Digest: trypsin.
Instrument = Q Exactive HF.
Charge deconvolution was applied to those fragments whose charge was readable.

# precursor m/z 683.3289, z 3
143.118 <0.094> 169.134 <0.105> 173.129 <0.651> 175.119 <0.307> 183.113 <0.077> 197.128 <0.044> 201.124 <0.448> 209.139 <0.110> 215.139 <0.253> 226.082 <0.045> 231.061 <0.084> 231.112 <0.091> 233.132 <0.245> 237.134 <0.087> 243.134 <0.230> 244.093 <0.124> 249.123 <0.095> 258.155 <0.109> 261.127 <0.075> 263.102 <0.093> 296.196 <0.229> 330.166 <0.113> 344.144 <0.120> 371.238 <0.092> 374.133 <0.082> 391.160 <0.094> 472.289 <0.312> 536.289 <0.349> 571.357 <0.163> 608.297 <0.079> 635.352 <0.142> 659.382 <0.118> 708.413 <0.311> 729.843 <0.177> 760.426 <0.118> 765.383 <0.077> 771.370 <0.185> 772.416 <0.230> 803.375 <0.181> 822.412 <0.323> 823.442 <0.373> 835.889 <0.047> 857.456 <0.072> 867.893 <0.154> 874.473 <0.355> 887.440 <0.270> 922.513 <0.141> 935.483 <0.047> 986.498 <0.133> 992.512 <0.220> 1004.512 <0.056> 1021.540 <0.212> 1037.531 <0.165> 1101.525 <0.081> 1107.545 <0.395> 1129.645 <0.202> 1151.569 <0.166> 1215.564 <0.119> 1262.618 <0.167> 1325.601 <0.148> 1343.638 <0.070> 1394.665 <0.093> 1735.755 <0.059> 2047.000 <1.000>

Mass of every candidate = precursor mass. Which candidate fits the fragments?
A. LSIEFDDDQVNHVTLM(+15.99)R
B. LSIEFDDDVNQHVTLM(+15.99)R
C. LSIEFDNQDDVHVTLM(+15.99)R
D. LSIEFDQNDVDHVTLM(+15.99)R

Option D, LSIEFDQNDVDHVTLM(+15.99)R.

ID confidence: 99%
Peak labels: 175.119 is y1; 536.289 is y4; 635.352 is y5; 772.416 is y6; 887.440 is y7; 986.498 is y8; 1101.525 is y9; 1215.564 is y10; 608.297 is y10 2+; 1343.638 is y11; 729.843 is y12 2+; 803.375 is y13 2+; 867.893 is y14 2+; 201.124 is b2; 258.155 is y2-CH4SO; 371.238 is y3-CH4SO; 472.289 is y4-CH4SO; 571.357 is y5-CH4SO; 708.413 is y6-CH4SO; 823.442 is y7-CH4SO; 922.513 is y8-CH4SO; 1325.601 is y11-H2O; 1394.665 is y12-CH4SO; 771.370 is y13-CH4SO 2+; 835.889 is y14-CH4SO 2+; 183.113 is b2-H2O; 296.196 is b3-H2O; 173.129 is a2; 330.166 is internal SIE; 391.160 is internal FDQ